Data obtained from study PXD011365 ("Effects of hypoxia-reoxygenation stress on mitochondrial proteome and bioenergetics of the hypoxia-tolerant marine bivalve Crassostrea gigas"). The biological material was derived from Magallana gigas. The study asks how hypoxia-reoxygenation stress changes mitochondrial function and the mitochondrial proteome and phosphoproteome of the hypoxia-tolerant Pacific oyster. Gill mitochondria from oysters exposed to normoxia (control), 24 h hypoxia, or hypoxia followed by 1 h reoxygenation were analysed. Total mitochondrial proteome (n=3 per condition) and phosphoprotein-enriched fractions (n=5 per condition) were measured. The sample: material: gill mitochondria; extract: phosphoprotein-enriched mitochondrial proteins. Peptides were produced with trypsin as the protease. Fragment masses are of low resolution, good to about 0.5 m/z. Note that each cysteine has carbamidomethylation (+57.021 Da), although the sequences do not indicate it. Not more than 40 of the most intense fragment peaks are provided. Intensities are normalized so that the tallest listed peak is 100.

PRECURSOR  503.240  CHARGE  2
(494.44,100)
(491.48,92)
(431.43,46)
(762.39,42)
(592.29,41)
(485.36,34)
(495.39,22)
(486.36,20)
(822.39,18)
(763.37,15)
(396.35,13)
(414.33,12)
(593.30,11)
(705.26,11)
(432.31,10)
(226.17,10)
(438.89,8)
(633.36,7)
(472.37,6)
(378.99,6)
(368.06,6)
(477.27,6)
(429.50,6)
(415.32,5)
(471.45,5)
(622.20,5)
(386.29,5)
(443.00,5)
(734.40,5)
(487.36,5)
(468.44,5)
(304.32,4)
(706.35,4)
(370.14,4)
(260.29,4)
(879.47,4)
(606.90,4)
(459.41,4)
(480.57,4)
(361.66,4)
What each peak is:
494.44	prec-H2O++
431.43	y7++
762.39	y6
592.29	y4
763.37	y6 isotope
396.35	b5-H2O
414.33	b5
593.30	y4 isotope
705.26	y5
226.17	b3-H2O
386.29	a5
304.32	y2
706.35	y5 isotope
Assignment: GSVGLCQER
Match probability: 0.90
Elemental formula: C39H68N14O15S
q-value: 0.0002
Stretches of unproven order: G1-S2, C6-Q7, E8-R9